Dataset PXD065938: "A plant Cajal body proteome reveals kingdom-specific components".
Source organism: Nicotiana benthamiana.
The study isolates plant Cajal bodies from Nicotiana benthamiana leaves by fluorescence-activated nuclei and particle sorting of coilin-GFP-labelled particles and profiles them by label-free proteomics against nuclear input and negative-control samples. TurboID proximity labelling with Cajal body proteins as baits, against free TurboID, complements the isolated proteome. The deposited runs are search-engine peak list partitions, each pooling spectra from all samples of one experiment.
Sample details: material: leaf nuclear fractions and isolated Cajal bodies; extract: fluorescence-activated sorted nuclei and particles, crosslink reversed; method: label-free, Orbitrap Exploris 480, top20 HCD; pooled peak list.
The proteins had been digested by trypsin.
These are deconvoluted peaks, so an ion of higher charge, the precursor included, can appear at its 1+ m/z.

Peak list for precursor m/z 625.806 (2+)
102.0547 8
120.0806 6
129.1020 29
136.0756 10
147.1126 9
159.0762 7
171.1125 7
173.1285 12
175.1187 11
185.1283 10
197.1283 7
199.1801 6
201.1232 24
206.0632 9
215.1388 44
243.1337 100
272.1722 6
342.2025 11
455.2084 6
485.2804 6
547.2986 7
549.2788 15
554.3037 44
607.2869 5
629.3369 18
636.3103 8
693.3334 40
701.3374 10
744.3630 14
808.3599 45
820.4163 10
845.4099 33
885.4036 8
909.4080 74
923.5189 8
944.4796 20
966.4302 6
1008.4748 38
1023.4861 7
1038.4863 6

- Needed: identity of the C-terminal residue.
  Arginine (R)

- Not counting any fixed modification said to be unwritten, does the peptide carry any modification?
  Yes. The peptide carries the following: oxidation on M10.

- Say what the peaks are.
  102.0547	imm E
173.1285	internal-VT-CO
175.1187	y1
201.1232	internal-VT
215.1388	a2
243.1337	b2
342.2025	b3
455.2084	y9++
485.2804	y5-CH4SO
549.2788	y5
629.3369	y7-CH4SO
636.3103	y6
693.3334	y7
744.3630	y8-CH4SO
808.3599	y8
845.4099	y9-CH4SO
909.4080	y9
944.4796	y10-CH4SO
1008.4748	y10

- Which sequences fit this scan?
  LEVTDGSGGM[Oxidation]LR (prob. 99%)

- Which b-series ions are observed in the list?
  b2 and b3.

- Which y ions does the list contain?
  y1, y5, y6, y7, y8, y9 and y10.

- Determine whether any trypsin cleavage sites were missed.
  There are none.